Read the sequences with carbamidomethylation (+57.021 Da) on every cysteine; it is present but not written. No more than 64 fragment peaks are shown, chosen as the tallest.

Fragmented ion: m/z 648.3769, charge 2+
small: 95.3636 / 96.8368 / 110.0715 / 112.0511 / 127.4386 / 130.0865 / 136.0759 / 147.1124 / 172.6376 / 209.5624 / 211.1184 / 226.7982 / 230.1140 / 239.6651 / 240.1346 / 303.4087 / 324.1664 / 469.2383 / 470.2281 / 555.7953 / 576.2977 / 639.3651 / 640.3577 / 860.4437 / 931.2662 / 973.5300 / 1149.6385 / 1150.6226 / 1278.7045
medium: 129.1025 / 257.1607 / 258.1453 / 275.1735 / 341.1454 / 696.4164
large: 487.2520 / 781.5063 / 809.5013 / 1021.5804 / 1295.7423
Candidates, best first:
- ARIAGINIPDQK 0.90
Modified residues: none
Elemental formula: C56H98N18O17
Calculated monoisotopic mass: 1294.7357 Da
Intensity explained: 87%
Bond coverage: 4 of 11
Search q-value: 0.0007
Precursor neutral mass: 1294.739 Da
Order not fixed by the main ion series: A1-N7, P9-D10
Peak labels: y1-H2O at 129.1025, y1-NH3 at 130.0865, y1 at 147.1124, b2-NH3 at 211.1184, y2-H2O at 257.1607, y2-NH3 at 258.1453, y2 at 275.1735, int(PDQ) at 341.1454, y4-H2O at 469.2383, y4-NH3 at 470.2281, y4 at 487.2520, p-H2O++ at 639.3651, b7 at 696.4164, a8 at 781.5063, b8 at 809.5013, b10 at 1021.5804, b11 at 1149.6385, p at 1295.7423

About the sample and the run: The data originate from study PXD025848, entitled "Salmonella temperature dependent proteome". Biological source: Salmonella enterica subsp. enterica serovar Typhimurium str. 14028S. The sample: strain: 14028s (NCTC 12023); genotype: wild type; material: whole cell lysate; treatment: growth temperature 20 °C; medium: LB medium. The digestion used trypsin. MS/MS acquired on Q Exactive.